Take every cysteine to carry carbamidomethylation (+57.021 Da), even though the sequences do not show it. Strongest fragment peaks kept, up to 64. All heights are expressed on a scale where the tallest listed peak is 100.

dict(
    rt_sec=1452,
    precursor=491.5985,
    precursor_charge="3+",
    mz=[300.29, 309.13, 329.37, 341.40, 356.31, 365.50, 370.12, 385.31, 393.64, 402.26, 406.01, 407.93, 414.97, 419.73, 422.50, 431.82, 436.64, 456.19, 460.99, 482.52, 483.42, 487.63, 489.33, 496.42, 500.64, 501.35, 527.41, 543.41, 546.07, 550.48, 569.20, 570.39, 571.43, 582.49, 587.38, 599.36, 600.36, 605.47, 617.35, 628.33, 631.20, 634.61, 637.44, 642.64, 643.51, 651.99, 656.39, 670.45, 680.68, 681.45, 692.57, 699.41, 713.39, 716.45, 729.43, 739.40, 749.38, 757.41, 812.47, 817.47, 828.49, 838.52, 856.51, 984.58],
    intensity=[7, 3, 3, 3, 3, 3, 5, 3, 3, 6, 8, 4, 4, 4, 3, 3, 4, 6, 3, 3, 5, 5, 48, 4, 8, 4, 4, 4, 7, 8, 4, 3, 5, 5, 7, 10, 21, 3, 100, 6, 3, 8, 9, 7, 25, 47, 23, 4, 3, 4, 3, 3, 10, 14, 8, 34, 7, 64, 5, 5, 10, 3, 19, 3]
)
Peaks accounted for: y_5 at 617.35; b_7 at 757.41; y_4 at 489.33; y_11 2+ at 651.99; b_7-H2O at 739.40; b_6 at 656.39; y_5-NH3 at 600.36; b_8 at 856.51; y_6 at 716.45; y_5-H2O at 599.36; a_8 at 828.49; a_7 at 729.43; y_10 2+ at 587.38; b_3 at 300.29; y_3 at 402.26; y_7 at 817.47; b_8-H2O at 838.52; b_9 at 984.58; y_3-NH3 at 385.31
Best candidate: GIERAETVQSNLR, probability 99%
Modifications: none | Formula: C60H105N21O22 | Theoretical neutral mass: 1471.7743 Da | Explained intensity: 65% | Backbone bonds with an ion: 7 of 12 | Measured neutral mass: 1471.774 Da

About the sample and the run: Cleaved with trypsin. The experiment used Orbitrap Fusion Lumos as its mass spectrometer. Fragment m/z values are accurate only to about 0.5.